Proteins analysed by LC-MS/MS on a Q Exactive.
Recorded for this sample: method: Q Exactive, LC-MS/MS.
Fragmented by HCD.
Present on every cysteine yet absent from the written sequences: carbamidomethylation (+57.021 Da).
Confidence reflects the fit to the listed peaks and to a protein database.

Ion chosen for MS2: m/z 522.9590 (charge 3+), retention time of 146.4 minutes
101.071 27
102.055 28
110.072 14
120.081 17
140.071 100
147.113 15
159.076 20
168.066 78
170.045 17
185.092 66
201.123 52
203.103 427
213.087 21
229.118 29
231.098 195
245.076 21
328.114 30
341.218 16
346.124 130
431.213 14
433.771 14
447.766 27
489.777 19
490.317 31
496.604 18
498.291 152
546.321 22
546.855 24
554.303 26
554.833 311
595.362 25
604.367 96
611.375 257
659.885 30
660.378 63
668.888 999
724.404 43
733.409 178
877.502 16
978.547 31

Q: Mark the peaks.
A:
| m/z | ion |
|---|---|
| 554.303 | y4 |
| 447.766 | y7^2 +AIR |
| 498.291 | y8^2 +T |
| 554.833 | y9^2 +I |
| 611.375 | y10^2 +I |
| 668.888 | y11^2 +D |
| 733.409 | y12^2 +E |
| 231.098 | b2 +TE |
| 346.124 | b3 +D |
| 877.502 | y7-NH3 |
| 978.547 | y8-NH3 |
| 489.777 | y8-NH3^2 |
| 546.321 | y9-NH3^2 |
| 659.885 | y11-H2O^2 |
| 660.378 | y11-NH3^2 |
| 724.404 | y12-H2O^2 |
| 213.087 | b2-H2O |
| 328.114 | b3-H2O |
| 203.103 | a2 |
| 201.123 | internal DI-CO |
| 229.118 | internal DI |
| 245.076 | internal ED |
| 102.055 | imm. E |
| 110.072 | imm. H |

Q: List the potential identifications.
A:
- TEDIITAIRHLRE, probability 99%

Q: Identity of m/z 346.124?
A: You are looking at b3 at m/z 346.124, which corresponds to the first 3 residues (TED), charge 1+.

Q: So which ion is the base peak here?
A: The signal at m/z 668.888 corresponds to y11^2, namely the last 11 residues (DIITAIRHLRE), charge 2+.